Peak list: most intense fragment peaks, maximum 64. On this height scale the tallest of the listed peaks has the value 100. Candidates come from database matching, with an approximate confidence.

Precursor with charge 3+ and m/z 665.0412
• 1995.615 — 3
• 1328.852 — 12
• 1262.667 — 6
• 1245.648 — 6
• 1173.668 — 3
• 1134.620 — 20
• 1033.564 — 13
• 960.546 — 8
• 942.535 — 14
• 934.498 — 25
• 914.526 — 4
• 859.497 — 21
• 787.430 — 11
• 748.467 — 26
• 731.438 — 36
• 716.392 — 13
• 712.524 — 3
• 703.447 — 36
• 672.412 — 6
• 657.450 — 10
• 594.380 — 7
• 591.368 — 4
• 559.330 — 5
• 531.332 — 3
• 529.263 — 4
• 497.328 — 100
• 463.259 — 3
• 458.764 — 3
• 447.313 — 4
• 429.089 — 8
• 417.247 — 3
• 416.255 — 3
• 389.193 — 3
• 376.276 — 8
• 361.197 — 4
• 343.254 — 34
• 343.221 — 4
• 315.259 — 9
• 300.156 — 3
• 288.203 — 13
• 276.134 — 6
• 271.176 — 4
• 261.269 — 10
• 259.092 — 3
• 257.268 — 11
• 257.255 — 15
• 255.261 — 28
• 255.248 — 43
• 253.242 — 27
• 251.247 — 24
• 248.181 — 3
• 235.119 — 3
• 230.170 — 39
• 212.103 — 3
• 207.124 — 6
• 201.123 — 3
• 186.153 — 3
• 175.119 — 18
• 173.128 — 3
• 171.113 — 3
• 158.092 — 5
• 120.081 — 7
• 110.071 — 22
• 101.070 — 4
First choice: (tmt)-LPGPHQTVFAGIEEIR
Confidence: secure
Chemical formula: C88[13C]4H146N23[15N]O25
Monoisotopic mass: 1992.0996 Da
Precursor mass error: +1.1 ppm
Share of listed intensity explained: 64%
Cleavages seen: 12 of 15
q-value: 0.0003
Measured neutral mass: 1992.102 Da
Order taken from the database: P2-G3, G11-E13
Peaks accounted for: Q immonium 101.070; H immonium 110.071; F immonium 120.081; y1-NH3 158.092; int(GI) 171.113; int(TV-CO) 173.128; y1 175.119; int(TV) 201.123; int(PH-CO) 207.124; intact tag 230.170; int(PH) 235.119; int(EE) 259.092; y2-NH3 271.176; int(FAG) 276.134; y2 288.203; int(GIE) 300.156; a1 315.259; b1 343.254; int(PGPH) 389.193; y3 417.247; b3 497.328; y4-NH3 529.263; b4 594.380; a5 703.447; y6 716.392; b5 731.438; y7 787.430; b6 859.497; y8 934.498; b7-H2O 942.535; b7 960.546; y9 1033.564; y10 1134.620; y11-NH3 1245.648; y11 1262.667

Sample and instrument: The sample material stems from Cyprinodon variegatus. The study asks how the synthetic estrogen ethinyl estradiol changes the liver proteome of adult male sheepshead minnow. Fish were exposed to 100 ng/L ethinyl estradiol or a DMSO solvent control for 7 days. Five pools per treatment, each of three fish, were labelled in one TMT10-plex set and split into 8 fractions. Digestion of the proteins employed trypsin. These spectra were measured on LTQ Orbitrap Elite.